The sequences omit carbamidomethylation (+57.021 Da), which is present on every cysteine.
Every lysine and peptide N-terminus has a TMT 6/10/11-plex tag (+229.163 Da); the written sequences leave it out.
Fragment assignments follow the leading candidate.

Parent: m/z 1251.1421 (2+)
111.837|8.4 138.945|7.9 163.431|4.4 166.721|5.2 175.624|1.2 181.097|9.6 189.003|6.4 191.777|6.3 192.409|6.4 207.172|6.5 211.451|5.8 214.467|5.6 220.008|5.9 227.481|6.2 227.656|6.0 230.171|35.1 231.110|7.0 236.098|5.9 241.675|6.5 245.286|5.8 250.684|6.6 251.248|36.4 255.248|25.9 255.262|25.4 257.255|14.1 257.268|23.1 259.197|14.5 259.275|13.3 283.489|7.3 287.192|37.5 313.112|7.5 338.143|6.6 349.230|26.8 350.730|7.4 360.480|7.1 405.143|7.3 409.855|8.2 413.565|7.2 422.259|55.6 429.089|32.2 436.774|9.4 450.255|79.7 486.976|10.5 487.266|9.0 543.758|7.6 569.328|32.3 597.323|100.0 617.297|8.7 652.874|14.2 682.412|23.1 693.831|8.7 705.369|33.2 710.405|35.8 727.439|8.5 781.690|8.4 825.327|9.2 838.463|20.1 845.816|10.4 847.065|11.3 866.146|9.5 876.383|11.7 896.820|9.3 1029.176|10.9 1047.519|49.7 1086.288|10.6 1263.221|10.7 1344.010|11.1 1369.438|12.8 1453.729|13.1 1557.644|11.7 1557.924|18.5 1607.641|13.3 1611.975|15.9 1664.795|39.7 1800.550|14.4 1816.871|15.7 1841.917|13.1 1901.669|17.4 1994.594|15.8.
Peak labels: 705.369 -> y_6; 1047.519 -> y_9 +VQD; 287.192 -> b_1 +G; 450.255 -> b_2 +Y; 597.323 -> b_3 +F; 710.405 -> b_4 +I; 838.463 -> b_5 +Q; 259.197 -> a_1; 422.259 -> a_2; 569.328 -> a_3; 682.412 -> a_4; 230.171 -> cleaved tag
Best match: GYFIQPTVFGDVQDNMTIAR
Estimated confidence: high, 90%
Could also be: none
Mods: only the fixed ones
Chemical formula: C110[13C]4H174N27[15N]O33S
Explained intensity: 40%
Cleavages seen: 7 of 19
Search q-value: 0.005
Taxon: Cyprinodon variegatus
Measured neutral mass: 2500.270 Da
Order not shown by the fragments: P6-D11, V12-D14, N15-R20

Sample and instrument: The biological source of the sample is Cyprinodon variegatus. Recorded for this sample: run type: fraction series; material: liver; sex: male; TMT mix: 5 ethinyl estradiol 100 ng/L pools and 5 solvent control (DMSO) pools; time: 7 days exposure. Protease: trypsin. Mass spectrometer: LTQ Orbitrap Elite.